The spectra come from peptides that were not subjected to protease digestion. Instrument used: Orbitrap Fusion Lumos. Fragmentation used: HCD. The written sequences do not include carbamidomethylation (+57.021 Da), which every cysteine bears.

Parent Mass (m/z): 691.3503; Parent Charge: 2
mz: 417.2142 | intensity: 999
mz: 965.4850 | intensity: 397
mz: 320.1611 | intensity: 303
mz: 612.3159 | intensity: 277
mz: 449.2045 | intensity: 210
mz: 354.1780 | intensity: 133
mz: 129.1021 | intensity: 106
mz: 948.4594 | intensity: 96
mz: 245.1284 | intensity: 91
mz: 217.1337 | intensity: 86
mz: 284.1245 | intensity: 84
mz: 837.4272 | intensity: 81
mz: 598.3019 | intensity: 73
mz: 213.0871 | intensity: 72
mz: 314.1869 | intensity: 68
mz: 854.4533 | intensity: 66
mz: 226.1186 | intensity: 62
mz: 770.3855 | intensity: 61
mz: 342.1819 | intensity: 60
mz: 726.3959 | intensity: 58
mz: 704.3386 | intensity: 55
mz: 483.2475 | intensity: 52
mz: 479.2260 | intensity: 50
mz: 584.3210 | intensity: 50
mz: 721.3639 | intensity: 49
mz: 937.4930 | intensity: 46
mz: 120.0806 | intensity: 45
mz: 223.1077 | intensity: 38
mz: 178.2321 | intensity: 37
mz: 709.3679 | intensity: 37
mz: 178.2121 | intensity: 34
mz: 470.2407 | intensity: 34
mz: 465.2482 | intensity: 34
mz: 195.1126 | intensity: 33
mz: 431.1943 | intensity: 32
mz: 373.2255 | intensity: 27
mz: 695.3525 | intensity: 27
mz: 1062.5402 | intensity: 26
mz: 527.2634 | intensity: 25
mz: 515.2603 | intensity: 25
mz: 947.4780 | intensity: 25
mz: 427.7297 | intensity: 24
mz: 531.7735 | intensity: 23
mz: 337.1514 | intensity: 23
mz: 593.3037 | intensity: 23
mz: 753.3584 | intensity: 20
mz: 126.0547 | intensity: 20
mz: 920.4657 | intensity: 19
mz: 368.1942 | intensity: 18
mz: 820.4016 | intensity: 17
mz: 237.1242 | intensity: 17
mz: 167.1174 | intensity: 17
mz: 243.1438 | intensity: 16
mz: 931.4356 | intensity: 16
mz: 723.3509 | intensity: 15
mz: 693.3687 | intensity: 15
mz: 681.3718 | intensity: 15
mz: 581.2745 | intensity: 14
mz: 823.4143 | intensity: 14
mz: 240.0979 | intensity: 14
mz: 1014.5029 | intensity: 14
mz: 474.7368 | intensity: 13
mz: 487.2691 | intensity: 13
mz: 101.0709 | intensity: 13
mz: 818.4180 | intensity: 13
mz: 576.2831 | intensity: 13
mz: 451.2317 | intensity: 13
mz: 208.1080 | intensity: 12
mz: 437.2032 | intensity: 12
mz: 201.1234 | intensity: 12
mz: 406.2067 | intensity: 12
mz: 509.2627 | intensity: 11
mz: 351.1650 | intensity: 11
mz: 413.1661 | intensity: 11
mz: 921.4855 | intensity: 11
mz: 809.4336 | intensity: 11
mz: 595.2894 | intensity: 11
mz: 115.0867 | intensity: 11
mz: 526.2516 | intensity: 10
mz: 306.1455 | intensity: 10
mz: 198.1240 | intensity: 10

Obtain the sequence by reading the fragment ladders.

The precursor ion at m/z 691.3503 carries charge 2+, so its neutral mass is 1380.686 Da.

Beginning at water plus a proton (19.018), read the y ions from the C-terminus:
y2 223.1077: +204.0899 = perhaps F + G (order unknown)
y3 320.1611: +97.0534 = P
y4 417.2142: +97.0531 = P
y? 770.3855: +353.1713 = a gap, not read here
y? 1014.5029: +244.1174 = perhaps F + P, or L/I + M (order unknown)
MH+ minus the last y ion: 367.19 = a gap, not read here

Stepping through the b ions from the N-terminus, beginning from a proton (1.007):
b? 240.0979: +239.0906 = a gap, not read here
b? 368.1942: +128.0963 = K
b? 465.2482: +97.0540 = P
b? 612.3159: +147.0677 = F
b? 709.3679: +97.0520 = P
b? 837.4272: +128.0593 = Q
b? 965.4850: +128.0578 = Q
b? 1062.5402: +97.0552 = P
Step from the final b ion to the whole peptide (MH+ - H2O): 301.14 = a gap, not read here

Together the steps give {239.0906}KPFPQQPP{204.0899}, with each open stretch written as its mass.

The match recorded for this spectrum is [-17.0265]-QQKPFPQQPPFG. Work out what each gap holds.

The gap of 239.0906 is [-17.0265]-QQ, calculated 239.091.
The gap of 204.0899 is FG, calculated 204.090.
Its calculated mass is 1380.683 Da, and the precursor gives 1380.686.

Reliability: 0.99
Assigned peaks:
101.0709,immonium Q
120.0806,immonium F
167.1174,PP-28 internal
195.1126,PP internal
198.1240,PQ-28 internal
217.1337,PF-28 internal
223.1077,y(2)
226.1186,PQ internal
240.0979,b(2)
245.1284,PF internal
320.1611,y(3)
342.1819,PFP internal
351.1650,b(3)-17
354.1780,PQQ internal
368.1942,b(3)
373.2255,KPF internal
417.2142,y(4)
451.2317,PQQP internal
465.2482,b(4)
470.2407,PFPQ internal
474.7368,b(8)-17^2+
483.2475,b(8)^2+
531.7735,b(9)^2+
584.3210,a(5)
595.2894,b(5)-17
598.3019,PFPQQ internal
612.3159,b(5)
681.3718,a(6)
695.3525,PFPQQP internal
709.3679,b(6)
753.3584,y(7)-17
770.3855,y(7)
809.4336,a(7)
820.4016,b(7)-17
837.4272,b(7)
937.4930,a(8)
947.4780,b(8)-18
948.4594,b(8)-17
965.4850,b(8)
1014.5029,y(9)
1062.5402,b(9)